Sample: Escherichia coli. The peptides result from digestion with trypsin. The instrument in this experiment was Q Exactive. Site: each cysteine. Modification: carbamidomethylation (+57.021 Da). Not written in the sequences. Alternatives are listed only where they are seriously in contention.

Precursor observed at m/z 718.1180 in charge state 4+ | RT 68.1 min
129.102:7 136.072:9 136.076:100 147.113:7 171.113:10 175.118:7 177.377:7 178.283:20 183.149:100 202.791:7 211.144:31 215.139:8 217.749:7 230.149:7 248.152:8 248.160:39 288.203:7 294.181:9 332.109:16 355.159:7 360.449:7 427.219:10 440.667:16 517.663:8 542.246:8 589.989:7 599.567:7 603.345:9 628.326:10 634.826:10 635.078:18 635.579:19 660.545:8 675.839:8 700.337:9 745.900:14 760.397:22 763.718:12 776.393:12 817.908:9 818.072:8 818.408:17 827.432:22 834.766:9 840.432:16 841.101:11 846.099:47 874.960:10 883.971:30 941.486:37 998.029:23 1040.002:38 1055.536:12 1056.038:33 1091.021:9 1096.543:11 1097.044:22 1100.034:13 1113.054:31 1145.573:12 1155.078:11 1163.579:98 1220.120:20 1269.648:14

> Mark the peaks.
y1	147.113
y2	248.160
y13^2	745.900
y14^2	827.432
y15^2	883.971
y16^2	941.486
y17^2	998.029
y18^2	1055.536
y19^2	1113.054
y20^2	1163.579
y21^2	1220.120
y22^3	846.099
y22^4	634.826
b2	171.113
y1-H2O	129.102
y2-H2O	230.149
y15-H2O^2	874.960
internal PI-CO	183.149
internal PI	211.144
internal IT	215.139
internal TDD	332.109
internal PITD	427.219
internal PITDD	542.246
Y immonium	136.076
y22^4 iso1	635.078

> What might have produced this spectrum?
LGYPITDDLDIYTRLGGMVWRADTK [very strong]